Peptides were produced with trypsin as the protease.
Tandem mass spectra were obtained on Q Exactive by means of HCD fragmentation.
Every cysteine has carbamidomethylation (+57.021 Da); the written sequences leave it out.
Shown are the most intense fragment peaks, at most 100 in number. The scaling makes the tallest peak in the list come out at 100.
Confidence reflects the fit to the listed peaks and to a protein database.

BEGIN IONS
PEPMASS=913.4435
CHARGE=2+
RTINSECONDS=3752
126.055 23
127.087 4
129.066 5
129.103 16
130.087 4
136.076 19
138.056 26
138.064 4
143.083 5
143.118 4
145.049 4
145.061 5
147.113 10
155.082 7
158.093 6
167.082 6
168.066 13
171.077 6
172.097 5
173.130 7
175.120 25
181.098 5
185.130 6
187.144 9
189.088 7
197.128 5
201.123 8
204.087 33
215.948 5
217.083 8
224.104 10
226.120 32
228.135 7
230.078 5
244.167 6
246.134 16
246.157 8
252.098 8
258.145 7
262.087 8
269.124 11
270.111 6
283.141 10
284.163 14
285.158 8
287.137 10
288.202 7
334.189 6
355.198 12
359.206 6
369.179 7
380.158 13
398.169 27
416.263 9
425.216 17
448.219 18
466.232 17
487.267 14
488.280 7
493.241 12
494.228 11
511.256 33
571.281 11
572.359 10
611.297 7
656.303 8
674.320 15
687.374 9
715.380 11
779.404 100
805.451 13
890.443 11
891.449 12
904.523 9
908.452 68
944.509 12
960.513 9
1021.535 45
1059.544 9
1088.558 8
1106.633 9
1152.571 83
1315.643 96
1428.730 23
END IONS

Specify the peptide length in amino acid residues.
16 residues in total.

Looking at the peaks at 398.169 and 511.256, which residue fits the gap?
The step is 113.087; leucine or isoleucine (L/I) has residue mass 113.084 and matches it.

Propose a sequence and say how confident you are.
DGPQLYMIEPSGISYR [very strong, 99%]

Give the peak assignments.
int GP-CO (127.087) | immonium Y (136.076) | a2 (145.061) | int GP (155.082) | y1-NH3 (158.093) | int IS-CO (173.130) | y1 (175.120) | int IS (201.123) | int PQ (226.120) | b3-H2O (252.098) | int SGI (258.145) | b3 (270.111) | int GPQ (283.141) | int PSGI (355.198) | b4-H2O (380.158) | b4 (398.169) | y3 (425.216) | b5-H2O (493.241) | b5-NH3 (494.228) | b5 (511.256) | b6-H2O (656.303) | b6 (674.320) | y7 (779.404) | y8-H2O (890.443) | y8-H2O iso1 (891.449) | y8 (908.452) | y9 (1021.535) | y10 (1152.571) | y11 (1315.643) | y12 (1428.730)

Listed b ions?
b3, b4, b5 and b6.

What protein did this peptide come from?
Proteasome subunit alpha type-3 (PAG1, O23715, Arabidopsis thaliana), residues 144 to 159.